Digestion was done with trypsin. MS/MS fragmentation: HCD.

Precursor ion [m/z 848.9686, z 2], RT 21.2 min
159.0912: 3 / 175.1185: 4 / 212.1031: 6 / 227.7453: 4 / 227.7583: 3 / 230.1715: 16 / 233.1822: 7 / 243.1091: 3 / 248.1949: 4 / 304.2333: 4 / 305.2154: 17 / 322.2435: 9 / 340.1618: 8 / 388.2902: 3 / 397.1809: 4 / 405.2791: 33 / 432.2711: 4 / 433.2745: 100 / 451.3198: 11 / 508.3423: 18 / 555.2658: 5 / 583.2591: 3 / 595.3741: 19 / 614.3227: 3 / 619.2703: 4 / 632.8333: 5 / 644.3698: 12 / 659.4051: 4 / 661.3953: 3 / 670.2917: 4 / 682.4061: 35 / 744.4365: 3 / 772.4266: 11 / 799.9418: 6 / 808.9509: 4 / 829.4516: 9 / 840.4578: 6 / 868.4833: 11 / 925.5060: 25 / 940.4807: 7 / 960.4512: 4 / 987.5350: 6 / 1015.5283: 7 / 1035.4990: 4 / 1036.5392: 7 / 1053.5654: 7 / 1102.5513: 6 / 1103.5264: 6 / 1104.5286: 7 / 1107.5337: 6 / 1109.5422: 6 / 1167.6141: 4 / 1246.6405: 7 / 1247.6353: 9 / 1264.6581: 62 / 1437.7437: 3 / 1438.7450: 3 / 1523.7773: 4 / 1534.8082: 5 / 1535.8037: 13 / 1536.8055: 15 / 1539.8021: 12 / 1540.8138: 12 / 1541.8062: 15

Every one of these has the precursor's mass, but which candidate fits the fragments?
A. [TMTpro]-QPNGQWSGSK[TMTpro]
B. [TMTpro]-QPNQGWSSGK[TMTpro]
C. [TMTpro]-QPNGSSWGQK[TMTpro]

The answer is [TMTpro]-QPNQGWSSGK[TMTpro], option B.

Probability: 99%
Explained peaks: 159.0912: Imm-W; 212.1031: int. PN; 243.1091: int. NQ; 305.2154: cleaved tag; 340.1618: int. PNQ; 397.1809: int. PNQG; 405.2791: a1; 433.2745: b1; 451.3198: y1; 508.3423: y2; 583.2591: int. PNQGW; 595.3741: y3; 632.8333: y9 2+; 644.3698: b3; 670.2917: int. PNQGWS; 682.4061: y4; 744.4365: a4; 772.4266: b4; 829.4516: b5; 840.4578: precursor-NH3 2+; 868.4833: y5; 925.5060: y6; 987.5350: a6; 1015.5283: b6; 1036.5392: y7-NH3; 1053.5654: y7; 1102.5513: b7; 1167.6141: y8; 1246.6405: y9-H2O; 1247.6353: y9-NH3; 1264.6581: y9